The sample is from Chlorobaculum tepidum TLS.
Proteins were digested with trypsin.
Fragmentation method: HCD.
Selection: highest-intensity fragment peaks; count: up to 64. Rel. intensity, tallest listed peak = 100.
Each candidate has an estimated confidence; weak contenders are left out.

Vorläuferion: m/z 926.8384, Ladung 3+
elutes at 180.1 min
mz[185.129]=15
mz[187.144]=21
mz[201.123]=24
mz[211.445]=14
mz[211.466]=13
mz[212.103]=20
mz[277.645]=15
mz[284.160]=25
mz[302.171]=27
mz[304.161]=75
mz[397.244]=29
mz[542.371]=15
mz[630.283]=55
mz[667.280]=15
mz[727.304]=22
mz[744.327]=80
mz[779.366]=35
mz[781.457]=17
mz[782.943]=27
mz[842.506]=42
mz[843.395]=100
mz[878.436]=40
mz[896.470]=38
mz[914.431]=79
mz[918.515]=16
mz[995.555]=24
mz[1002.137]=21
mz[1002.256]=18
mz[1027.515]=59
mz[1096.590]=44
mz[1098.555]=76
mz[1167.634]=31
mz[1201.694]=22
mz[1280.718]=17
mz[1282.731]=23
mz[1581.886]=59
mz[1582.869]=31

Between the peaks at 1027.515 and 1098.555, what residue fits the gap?
With a residue mass of 71.037, alanine (A) matches the gap of 71.040.

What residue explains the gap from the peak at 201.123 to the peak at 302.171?
Delta = 101.048; match: threonine (T) (residue mass 101.048).

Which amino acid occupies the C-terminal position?
Arginine [R].

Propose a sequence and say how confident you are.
{"SITIATVRPETILADVAIAVNPNDER": 0.99}

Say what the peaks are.
185.129 (internal-IA), 201.123 (b2), 212.103 (internal-NP), 284.160 (b3-H2O), 302.171 (b3), 304.161 (y2), 397.244 (b4-H2O), 630.283 (y5), 727.304 (y6-NH3), 744.327 (y6), 842.506 (b8), 843.395 (y7), 914.431 (y8), 1027.515 (y9), 1096.590 (y20 2+), 1098.555 (y10), 1282.731 (b12), 1581.886 (b15)

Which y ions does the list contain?
y2, y5, y6, y7, y8, y9, y10 and y20.